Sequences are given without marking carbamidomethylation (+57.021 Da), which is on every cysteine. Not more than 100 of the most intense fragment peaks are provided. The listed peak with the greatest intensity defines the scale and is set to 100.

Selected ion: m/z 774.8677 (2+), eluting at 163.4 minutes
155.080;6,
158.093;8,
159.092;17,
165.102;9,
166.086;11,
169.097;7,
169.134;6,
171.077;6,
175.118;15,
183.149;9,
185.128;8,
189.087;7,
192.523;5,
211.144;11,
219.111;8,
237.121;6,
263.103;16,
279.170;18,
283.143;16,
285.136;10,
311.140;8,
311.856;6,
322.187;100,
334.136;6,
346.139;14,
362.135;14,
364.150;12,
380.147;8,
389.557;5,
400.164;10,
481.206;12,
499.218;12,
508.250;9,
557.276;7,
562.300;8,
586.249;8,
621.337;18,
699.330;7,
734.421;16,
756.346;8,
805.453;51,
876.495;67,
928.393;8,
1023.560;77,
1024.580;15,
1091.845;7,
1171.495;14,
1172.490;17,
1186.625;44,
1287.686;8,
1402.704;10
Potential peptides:
  FHDWLGDGWGVLF [firm]
Precursor mass error: +0.7 ppm
Intensity explained: 18%
Cleavages seen: 9 of 12
Observed mass: 1547.721 Da
Residues whose order the peaks leave open: F1-H2, D7-G8, W9-G10
Matched peaks: 279.170 (y2), 621.337 (y5), 1172.490 (b10 isotope), 159.092 (W immonium), 1171.495 (b10), 166.086 (y1), 400.164 (b3), 285.136 (b2), 756.346 (b6), 928.393 (b8), 586.249 (b4), 699.330 (b5)

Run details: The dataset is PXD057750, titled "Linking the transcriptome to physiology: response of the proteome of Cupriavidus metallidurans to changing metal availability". The sample comes from Cupriavidus metallidurans CH34. Experimental condition: medium: Tris-buffered mineral salt medium with sodium gluconate. Peptides were generated by digestion with trypsin. The fragmentation method was HCD, and the measurements were made on Orbitrap Exploris 480.